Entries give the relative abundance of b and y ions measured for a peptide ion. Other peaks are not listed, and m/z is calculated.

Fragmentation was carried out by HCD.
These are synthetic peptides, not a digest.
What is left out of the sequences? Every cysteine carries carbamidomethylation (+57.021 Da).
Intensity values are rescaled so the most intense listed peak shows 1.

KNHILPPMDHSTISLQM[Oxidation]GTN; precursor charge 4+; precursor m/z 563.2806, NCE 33
mz = 133.061 y = 1.000 assignment = y1
mz = 493.288 y = 0.410 assignment = b4
mz = 606.372 y = 0.390 assignment = b5
mz = 380.204 y = 0.300 assignment = b3
mz = 303.690 y = 0.290 assignment = b5^2+
mz = 786.404 y = 0.210 assignment = b14^2+
mz = 234.108 y = 0.150 assignment = y2
mz = 352.216 y = 0.120 assignment = b6^2+
mz = 247.148 y = 0.090 assignment = b4^2+
mz = 686.346 y = 0.080 assignment = b12^2+
mz = 742.888 y = 0.080 assignment = b13^2+
mz = 524.605 y = 0.070 assignment = b14^3+
mz = 842.946 y = 0.070 assignment = b15^2+
mz = 879.413 y = 0.060 assignment = y16^2+
mz = 291.130 y = 0.050 assignment = y3
mz = 906.975 y = 0.050 assignment = b16^2+
mz = 243.145 y = 0.040 assignment = b2
mz = 438.165 y = 0.040 assignment = y4
mz = 766.340 y = 0.040 assignment = y7
mz = 635.822 y = 0.030 assignment = b11^2+
mz = 495.594 y = 0.020 assignment = b13^3+
mz = 523.776 y = 0.020 assignment = b9^2+
mz = 653.997 y = 0.020 assignment = b17^3+
mz = 395.206 y = 0.010 assignment = b10^3+

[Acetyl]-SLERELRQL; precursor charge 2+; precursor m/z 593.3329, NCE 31
mz = 463.756 y = 1.000 assignment = b7^2+
mz = 407.748 y = 0.690 assignment = y6^2+
mz = 529.346 y = 0.650 assignment = y4
mz = 657.320 y = 0.540 assignment = b5
mz = 528.278 y = 0.460 assignment = b4
mz = 527.786 y = 0.450 assignment = b8^2+
mz = 243.134 y = 0.370 assignment = b2
mz = 926.505 y = 0.330 assignment = b7
mz = 658.388 y = 0.240 assignment = y5
mz = 416.262 y = 0.220 assignment = y3
mz = 770.404 y = 0.220 assignment = b6
mz = 260.160 y = 0.130 assignment = y2
mz = 372.177 y = 0.090 assignment = b3
mz = 472.270 y = 0.090 assignment = y7^2+
mz = 132.102 y = 0.080 assignment = y1
mz = 528.812 y = 0.080 assignment = y8^2+

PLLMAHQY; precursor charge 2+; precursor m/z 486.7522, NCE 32
mz = 182.081 y = 1.000 assignment = y1
mz = 762.360 y = 0.350 assignment = y6
mz = 211.144 y = 0.320 assignment = b2
mz = 447.199 y = 0.190 assignment = y3
mz = 649.276 y = 0.130 assignment = y5
mz = 875.444 y = 0.110 assignment = y7
mz = 310.140 y = 0.090 assignment = y2
mz = 324.228 y = 0.090 assignment = b3
mz = 518.236 y = 0.090 assignment = y4
mz = 663.365 y = 0.090 assignment = b6
mz = 396.215 y = 0.080 assignment = b7^2+

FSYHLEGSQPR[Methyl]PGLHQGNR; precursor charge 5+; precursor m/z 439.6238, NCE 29
mz = 573.318 y = 1.000 assignment = y10^2+
mz = 709.374 y = 1.000 assignment = y13^2+
mz = 773.895 y = 0.760 assignment = y14^2+
mz = 439.733 y = 0.530 assignment = y8^2+
mz = 599.647 y = 0.530 assignment = y16^3+
mz = 553.961 y = 0.490 assignment = y15^3+
mz = 516.266 y = 0.370 assignment = y14^3+
mz = 474.242 y = 0.360 assignment = y4
mz = 473.252 y = 0.270 assignment = y13^3+
mz = 346.183 y = 0.230 assignment = y3
mz = 830.437 y = 0.230 assignment = y15^2+
mz = 637.347 y = 0.140 assignment = y11^2+
mz = 680.863 y = 0.130 assignment = y12^2+
mz = 235.108 y = 0.110 assignment = b2
mz = 306.154 y = 0.100 assignment = y5^2+
mz = 175.119 y = 0.050 assignment = y1
mz = 425.234 y = 0.040 assignment = y11^3+
mz = 611.301 y = 0.040 assignment = y5
mz = 454.245 y = 0.030 assignment = y12^3+
mz = 535.230 y = 0.030 assignment = b4

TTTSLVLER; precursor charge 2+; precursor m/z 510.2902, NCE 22
mz = 817.478 y = 1.000 assignment = y7
mz = 203.103 y = 0.480 assignment = b2
mz = 516.314 y = 0.370 assignment = y4
mz = 716.419 y = 0.370 assignment = b7
mz = 417.246 y = 0.190 assignment = y3
mz = 629.398 y = 0.190 assignment = y5
mz = 409.243 y = 0.120 assignment = y7^2+
mz = 304.162 y = 0.060 assignment = y2
mz = 504.266 y = 0.050 assignment = b5
mz = 391.182 y = 0.040 assignment = b4
mz = 459.766 y = 0.040 assignment = y8^2+
mz = 603.335 y = 0.030 assignment = b6
mz = 918.525 y = 0.030 assignment = y8

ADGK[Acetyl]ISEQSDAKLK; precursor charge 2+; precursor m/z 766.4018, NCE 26
mz = 1005.521 y = 1.000 assignment = y9
mz = 673.370 y = 0.690 assignment = y12^2+
mz = 1118.605 y = 0.590 assignment = y10
mz = 414.198 y = 0.470 assignment = b4
mz = 527.282 y = 0.250 assignment = b5
mz = 789.446 y = 0.160 assignment = y7
mz = 260.197 y = 0.140 assignment = y2
mz = 918.489 y = 0.140 assignment = y8
mz = 459.329 y = 0.130 assignment = y4
mz = 661.388 y = 0.130 assignment = y6
mz = 147.113 y = 0.120 assignment = y1
mz = 730.883 y = 0.060 assignment = y13^2+
mz = 644.859 y = 0.050 assignment = y11^2+
mz = 388.292 y = 0.040 assignment = y3

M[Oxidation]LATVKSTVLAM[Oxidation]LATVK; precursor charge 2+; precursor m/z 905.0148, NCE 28
mz = 1149.655 y = 1.000 assignment = y11
mz = 261.127 y = 0.833 assignment = b2
mz = 332.164 y = 0.833 assignment = b3
mz = 1277.750 y = 0.833 assignment = y12
mz = 347.229 y = 0.667 assignment = y3
mz = 147.113 y = 0.500 assignment = y1
mz = 433.212 y = 0.500 assignment = b4
mz = 246.181 y = 0.333 assignment = y2
mz = 418.266 y = 0.333 assignment = y4
mz = 532.280 y = 0.333 assignment = b5
mz = 566.326 y = 0.333 assignment = b11^2+
mz = 639.843 y = 0.333 assignment = b12^2+
mz = 747.407 y = 0.333 assignment = b7
mz = 749.423 y = 0.333 assignment = y7
mz = 774.955 y = 0.333 assignment = y15^2+
mz = 1060.607 y = 0.333 assignment = b10
mz = 1131.644 y = 0.333 assignment = b11
mz = 639.378 y = 0.167 assignment = y12^2+
mz = 678.385 y = 0.167 assignment = y6
mz = 739.437 y = 0.167 assignment = y14^2+
mz = 848.455 y = 0.167 assignment = b8
mz = 1062.623 y = 0.167 assignment = y10
mz = 1376.818 y = 0.167 assignment = y13